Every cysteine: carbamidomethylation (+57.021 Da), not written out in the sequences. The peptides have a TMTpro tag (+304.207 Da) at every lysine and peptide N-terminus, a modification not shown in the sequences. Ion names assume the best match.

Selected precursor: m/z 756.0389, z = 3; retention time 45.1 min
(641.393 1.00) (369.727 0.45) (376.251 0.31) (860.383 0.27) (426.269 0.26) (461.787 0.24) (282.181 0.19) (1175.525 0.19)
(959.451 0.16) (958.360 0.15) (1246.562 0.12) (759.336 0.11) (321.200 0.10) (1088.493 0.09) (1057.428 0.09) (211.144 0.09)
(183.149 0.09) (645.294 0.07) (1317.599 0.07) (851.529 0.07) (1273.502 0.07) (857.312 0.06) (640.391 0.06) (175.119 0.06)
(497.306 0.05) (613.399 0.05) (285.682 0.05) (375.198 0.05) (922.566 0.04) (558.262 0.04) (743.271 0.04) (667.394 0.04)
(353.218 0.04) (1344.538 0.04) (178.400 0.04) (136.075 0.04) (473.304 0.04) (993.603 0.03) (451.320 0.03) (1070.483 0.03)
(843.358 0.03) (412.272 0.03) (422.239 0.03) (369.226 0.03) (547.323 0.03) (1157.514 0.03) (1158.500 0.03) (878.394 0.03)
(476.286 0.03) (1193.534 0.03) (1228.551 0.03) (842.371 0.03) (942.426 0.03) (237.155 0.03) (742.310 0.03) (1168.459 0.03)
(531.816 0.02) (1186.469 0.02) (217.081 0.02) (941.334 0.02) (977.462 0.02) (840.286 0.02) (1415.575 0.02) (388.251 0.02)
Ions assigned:
175.119: y1
183.149: internal-PL-CO
211.144: internal-PL
217.081: internal-SE
282.181: internal-APL
353.218: internal-APLA
375.198: y3
376.251: b1
473.304: b2
476.286: internal-PPAPL
547.323: internal-PPAPLA
558.262: y5-H3PO4
613.399: a4
641.393: b4
645.294: y6-H3PO4
743.271: y6
759.336: y7-H3PO4
840.286: y7-NH3
851.529: b6
857.312: y7
860.383: y8-H3PO4
922.566: b7
941.334: y8-NH3
958.360: y8
959.451: y9-H3PO4
993.603: b8
1057.428: y9
1088.493: y10-H3PO4
1168.459: y10-H2O
1175.525: y11-H3PO4
1186.469: y10
1246.562: y12-H3PO4
1273.502: y11
1317.599: y13-H3PO4
1344.538: y12
1415.575: y13
Putative IDs:
  APPAPLAASEVTNSNS[Phospho]AER (0.95)
PTMs: phosphorylation on S16 | Elemental formula: C86[13C]7H154N25[15N]2O36P | Calculated monoisotopic mass: 2265.0963 Da | Matched intensity: 68% | Bond coverage: 13 of 18 | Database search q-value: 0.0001

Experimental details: The sample was obtained from Homo sapiens. For digestion, trypsin was used. For these measurements the instrument was Orbitrap Fusion Lumos and fragmentation was done by HCD.